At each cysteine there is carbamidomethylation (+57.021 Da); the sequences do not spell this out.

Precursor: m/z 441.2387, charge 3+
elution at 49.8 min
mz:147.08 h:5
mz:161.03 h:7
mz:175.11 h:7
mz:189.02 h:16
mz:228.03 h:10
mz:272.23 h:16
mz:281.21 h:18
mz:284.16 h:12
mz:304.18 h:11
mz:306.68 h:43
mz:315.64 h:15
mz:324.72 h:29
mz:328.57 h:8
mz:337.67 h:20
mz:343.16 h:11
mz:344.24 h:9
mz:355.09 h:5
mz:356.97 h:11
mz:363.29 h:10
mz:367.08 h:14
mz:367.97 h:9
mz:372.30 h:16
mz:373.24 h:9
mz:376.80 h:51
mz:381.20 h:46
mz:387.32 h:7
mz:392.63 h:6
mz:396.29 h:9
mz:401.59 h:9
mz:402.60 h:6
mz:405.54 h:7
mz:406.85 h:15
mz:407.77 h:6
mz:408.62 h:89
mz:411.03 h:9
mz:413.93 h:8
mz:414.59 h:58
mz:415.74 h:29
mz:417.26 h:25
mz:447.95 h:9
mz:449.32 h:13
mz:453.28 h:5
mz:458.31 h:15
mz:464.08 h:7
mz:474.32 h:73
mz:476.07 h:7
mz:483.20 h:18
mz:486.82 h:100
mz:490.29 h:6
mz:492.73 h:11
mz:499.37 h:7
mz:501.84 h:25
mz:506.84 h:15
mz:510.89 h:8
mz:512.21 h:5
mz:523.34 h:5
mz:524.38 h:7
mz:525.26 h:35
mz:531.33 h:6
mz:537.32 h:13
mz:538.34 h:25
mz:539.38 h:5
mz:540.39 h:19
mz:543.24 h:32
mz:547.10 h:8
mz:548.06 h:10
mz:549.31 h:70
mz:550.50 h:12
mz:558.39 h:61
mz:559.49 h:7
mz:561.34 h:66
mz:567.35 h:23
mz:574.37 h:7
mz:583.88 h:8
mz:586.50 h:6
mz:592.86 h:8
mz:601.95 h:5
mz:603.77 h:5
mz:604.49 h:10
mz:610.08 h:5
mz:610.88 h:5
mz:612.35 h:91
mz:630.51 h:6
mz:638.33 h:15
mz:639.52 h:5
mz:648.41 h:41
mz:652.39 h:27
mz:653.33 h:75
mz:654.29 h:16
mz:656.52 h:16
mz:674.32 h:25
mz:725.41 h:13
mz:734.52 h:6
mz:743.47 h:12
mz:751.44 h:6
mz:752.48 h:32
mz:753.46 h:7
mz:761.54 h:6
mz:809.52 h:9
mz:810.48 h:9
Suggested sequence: TSLSTALSSGLER
Estimated probability: 0.99
Formula: C54H96N16O22
Calculated monoisotopic mass: 1320.6885 Da
Intensity explained: 24%
Precursor neutral mass: 1320.694 Da
Order taken from the database: S4-T5, A6-L7
Fragment ions:
474.32 y4
561.34 y5 or b6
381.20 y7++ or b8++
648.41 y6
324.72 y6++
674.32 b7
417.26 y3
567.35 y11++
337.67 b7++
281.21 b6++ or y5++
284.16 b3-H2O
743.47 b8-H2O or y7-H2O
304.18 y2
510.89 y10++
175.11 y1
574.37 b12++
161.03 a2
490.29 b5
453.28 b10++
610.88 y12++

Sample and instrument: The study covers Mus musculus and Rattus norvegicus. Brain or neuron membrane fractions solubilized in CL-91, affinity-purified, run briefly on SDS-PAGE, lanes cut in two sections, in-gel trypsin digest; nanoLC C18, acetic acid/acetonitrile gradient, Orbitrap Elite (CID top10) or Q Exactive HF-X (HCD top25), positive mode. The sample: material: brain membrane fraction; treatment: affinity purification with anti-CAC1E; method: Orbitrap Elite, CID top10. The protease here was trypsin. Fragmentation was done with CID. Fragment tolerance: 0.5 m/z.